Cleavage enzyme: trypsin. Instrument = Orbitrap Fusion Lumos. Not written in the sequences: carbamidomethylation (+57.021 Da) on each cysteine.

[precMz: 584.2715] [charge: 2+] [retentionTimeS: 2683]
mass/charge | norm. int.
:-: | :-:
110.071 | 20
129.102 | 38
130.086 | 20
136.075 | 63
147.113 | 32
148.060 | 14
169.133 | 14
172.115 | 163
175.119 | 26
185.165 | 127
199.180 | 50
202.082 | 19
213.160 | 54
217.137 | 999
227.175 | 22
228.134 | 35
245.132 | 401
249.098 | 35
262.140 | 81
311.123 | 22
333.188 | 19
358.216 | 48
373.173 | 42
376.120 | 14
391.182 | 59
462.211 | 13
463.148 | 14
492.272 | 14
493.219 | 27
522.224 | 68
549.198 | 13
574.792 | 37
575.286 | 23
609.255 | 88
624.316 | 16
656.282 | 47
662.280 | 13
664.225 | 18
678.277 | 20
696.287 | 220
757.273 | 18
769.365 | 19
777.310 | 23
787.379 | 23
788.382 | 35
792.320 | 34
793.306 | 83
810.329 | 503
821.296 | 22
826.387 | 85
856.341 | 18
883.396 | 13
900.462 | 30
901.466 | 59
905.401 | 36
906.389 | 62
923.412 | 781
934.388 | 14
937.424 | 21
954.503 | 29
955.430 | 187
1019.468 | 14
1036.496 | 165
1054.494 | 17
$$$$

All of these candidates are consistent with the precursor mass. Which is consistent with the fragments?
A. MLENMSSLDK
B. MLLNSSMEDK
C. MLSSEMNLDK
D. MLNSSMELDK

MLLNSSMEDK, candidate B.

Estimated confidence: 0.99
Explained peaks:
129.102 y1-H2O
130.086 y1-NH3
147.113 y1
199.180 internal-LL-CO
202.082 internal-NS
217.137 a2
227.175 internal-LL
228.134 internal-LN
245.132 b2
262.140 y2
358.216 b3
373.173 y3-H2O
376.120 internal-MED
391.182 y3
462.211 y8^2
463.148 internal-SMED
522.224 y4
609.255 y5
678.277 y6-H2O
696.287 y6
792.320 y7-H2O
793.306 y7-NH3
810.329 y7
905.401 y8-H2O
923.412 y8
1019.468 y9-NH3
1036.496 y9